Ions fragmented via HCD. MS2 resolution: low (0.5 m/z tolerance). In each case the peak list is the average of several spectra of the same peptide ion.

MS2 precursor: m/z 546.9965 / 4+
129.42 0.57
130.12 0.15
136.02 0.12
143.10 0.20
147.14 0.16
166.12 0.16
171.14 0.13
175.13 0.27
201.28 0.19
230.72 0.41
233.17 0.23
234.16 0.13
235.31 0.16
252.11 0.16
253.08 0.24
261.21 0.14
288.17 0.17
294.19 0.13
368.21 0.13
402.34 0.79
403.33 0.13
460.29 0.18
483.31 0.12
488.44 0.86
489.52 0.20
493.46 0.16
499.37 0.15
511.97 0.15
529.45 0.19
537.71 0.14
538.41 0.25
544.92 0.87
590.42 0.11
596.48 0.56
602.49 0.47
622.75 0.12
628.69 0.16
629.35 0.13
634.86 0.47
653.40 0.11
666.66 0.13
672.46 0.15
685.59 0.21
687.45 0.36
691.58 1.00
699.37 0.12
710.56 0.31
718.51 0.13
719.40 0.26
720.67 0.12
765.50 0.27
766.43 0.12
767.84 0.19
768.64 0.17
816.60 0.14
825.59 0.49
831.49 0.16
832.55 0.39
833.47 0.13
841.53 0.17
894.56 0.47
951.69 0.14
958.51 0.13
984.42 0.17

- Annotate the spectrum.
  y1 175.13, y2++ 166.12, y3 460.29, y3++ 230.72, y4++ 288.17, y8++ 488.44, y9++ 544.92, y10++ 602.49, y12++ 710.56, y13++ 767.84, y14++ 825.59, y15+++ 596.48, y16++ 951.69, y17+++ 672.46, b2 171.14, a2 143.10, y6++ or y10+++ 402.34, y18+++ or b13++ 691.58

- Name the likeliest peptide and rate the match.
  LGIDHDDSEDIGDVEDERR (prob. 99%)

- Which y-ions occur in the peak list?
  y1, y2, y3, y4, y8, y9, y10, y12, y13, y14, y15, y16 and y17.

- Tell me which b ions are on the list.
  b2.

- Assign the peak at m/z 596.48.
  The peak at m/z 596.48 comes from y15+++, that is, the last 15 residues (HDDSEDIGDVEDERR), charge 3+.